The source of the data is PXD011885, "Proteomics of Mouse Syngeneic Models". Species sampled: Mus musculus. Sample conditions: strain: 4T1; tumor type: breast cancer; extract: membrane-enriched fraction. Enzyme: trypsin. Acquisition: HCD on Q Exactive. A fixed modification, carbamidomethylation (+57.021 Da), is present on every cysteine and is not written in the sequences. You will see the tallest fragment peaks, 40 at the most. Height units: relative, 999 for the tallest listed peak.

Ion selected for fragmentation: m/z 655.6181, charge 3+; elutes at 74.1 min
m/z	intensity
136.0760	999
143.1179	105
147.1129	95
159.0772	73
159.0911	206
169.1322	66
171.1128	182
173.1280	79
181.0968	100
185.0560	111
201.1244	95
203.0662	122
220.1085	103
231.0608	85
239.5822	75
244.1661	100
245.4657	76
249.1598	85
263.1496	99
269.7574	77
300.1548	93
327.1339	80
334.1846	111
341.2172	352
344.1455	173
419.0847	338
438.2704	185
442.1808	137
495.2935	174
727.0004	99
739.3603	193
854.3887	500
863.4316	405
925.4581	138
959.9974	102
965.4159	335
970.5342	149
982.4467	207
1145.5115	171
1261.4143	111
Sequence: DDLYDPTYQDDEGPPPK [99%]
Formula: C86H121N19O34
Calculated mass: 1963.8323 Da
Intensity explained: 55%
Bonds covered: 11 of 16
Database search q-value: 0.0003
Species: Mus musculus
Fragment assignments: 147.1129 y1 +K, 244.1661 y2 +P, 341.2172 y3 +P, 171.1128 y3^2, 438.2704 y4 +P, 495.2935 y5 +G, 739.3603 y7 +DE, 854.3887 y8 +D, 982.4467 y9 +Q, 1145.5115 y10 +Y, 231.0608 b2 +DD, 344.1455 b3 +L, 965.4159 y9-17, 203.0662 a2, 136.0760 immonium Y